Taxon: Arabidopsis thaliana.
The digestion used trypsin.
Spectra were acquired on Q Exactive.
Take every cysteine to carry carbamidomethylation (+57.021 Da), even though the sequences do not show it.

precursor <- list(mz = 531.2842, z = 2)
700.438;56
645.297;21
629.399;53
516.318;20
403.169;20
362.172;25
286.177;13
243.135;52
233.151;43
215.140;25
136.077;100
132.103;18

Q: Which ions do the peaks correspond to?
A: 132.10 [y(1)], 215.14 [a(2)], 233.15 [y(2)], 243.14 [b(2)], 286.18 [y(3)-H2O], 645.30 [b(5)]

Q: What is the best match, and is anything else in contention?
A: {"IEIECIATL": "99%"}

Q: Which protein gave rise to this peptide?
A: Reactive Intermediate Deaminase A, chloroplastic (RIDA, Q94JQ4), residues 179 to 187 (shared; other genes: 1).

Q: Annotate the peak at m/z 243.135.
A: At m/z 243.135 the ion is b(2), which denotes the first 2 residues (IE), charge 1+.

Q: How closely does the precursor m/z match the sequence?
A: The computed m/z is 531.2810; the error is therefore +6.0 ppm.

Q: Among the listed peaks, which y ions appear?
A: y1 and y2.